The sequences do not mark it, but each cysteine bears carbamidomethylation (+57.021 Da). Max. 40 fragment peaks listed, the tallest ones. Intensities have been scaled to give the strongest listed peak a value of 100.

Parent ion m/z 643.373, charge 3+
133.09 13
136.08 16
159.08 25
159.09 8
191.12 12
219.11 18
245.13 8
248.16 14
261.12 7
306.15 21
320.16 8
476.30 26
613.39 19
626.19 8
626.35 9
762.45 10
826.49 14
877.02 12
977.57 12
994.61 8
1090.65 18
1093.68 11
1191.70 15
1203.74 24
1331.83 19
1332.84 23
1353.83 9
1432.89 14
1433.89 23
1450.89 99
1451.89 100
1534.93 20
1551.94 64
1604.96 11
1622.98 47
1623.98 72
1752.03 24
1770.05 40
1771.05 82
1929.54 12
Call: SAFATPFLVVRHQLLKT
Conf.: 99%
Other contenders: none close
Theoretical neutral mass: 1927.1044 Da | Intensity explained: 73% | Organism: Homo sapiens | Precursor neutral mass: 1927.097 Da | Stretches of unproven order: S1-A2, F7-L8, V10-L15, K16-T17
Annotated peaks: 1451.89 is y12 isotope, 1450.89 is y12, 1771.05 is y15 isotope, 1623.98 is y14 isotope, 1551.94 is y13, 1622.98 is y14, 1770.05 is y15, 159.08 is b2, 1752.03 is y15-H2O, 1433.89 is y12-H2O isotope, 306.15 is b3, 219.11 is internal AF, 248.16 is y2, 1432.89 is y12-H2O, 877.02 is y15-NH3(2+), 191.12 is internal AF-CO, 1604.96 is y14-H2O, 1093.68 is y9, 1353.83 is y11, 245.13 is internal PF, 994.61 is y8, 320.16 is internal FAT

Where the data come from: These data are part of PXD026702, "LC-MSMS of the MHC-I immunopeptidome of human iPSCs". The analysed material came from Homo sapiens. Cell pellets lysed in detergent buffer, MHC-I complexes immunoprecipitated with W6/32 beads, acid-eluted, peptides desalted on C18 stage tips; nanoLC C18 (56 or 106 min gradient) on Q Exactive HF, positive mode, top-20 DDA. Note that the peptides were measured with no protease digestion. The spectra were recorded on Q Exactive HF.